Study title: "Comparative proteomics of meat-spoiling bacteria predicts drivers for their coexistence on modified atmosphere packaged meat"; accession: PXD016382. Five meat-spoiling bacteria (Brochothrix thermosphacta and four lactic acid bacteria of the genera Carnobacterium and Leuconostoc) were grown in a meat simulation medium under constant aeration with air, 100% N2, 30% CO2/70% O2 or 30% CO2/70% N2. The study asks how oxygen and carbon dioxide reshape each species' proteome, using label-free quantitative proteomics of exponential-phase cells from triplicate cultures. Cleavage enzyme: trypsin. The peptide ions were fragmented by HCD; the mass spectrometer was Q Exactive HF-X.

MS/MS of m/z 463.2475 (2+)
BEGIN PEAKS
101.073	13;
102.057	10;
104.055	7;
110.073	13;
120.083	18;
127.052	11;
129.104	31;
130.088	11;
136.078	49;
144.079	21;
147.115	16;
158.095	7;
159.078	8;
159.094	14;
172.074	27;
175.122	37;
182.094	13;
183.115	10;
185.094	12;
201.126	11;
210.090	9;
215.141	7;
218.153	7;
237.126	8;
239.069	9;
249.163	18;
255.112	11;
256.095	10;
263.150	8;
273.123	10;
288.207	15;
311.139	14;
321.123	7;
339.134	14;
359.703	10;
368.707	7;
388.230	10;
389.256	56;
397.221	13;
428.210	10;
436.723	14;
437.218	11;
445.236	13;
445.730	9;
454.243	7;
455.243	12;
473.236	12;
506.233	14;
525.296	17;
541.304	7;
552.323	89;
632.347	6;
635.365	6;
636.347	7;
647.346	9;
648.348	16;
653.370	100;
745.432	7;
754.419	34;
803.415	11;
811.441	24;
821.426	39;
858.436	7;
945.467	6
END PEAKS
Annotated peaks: 175.122 y1 +R; 288.207 y2 +L; 389.256 y3 +T; 552.323 y4 +Y; 653.370 y5 +T; 754.419 y6 +T; 811.441 y7 +G; 172.074 b2 +NG; 273.123 b3 +T; 158.095 y1-NH3; 635.365 y5-H2O; 636.347 y5-NH3; 368.707 y6-H2O^2+; 397.221 y7-H2O^2+; 255.112 b3-H2O; 256.095 b3-NH3; 144.079 a2; 454.243 p-H2O^2+; 159.078 int(GT); 215.141 int(TL); 136.078 Y immonium
Interpretation: NGTTYTLR, 85% or NGTTYTIR, 15%
Calculated mass: 924.4665 Da; Matched intensity: 51%; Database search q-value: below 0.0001; Order taken from the database: none
Likely co-fragmented peptide: KM[Oxidation]TELQGTSGFEHNVR/4 at m/z 463.23, with 506.233 b4; 525.296 y4; 858.436 y7; 945.467 y8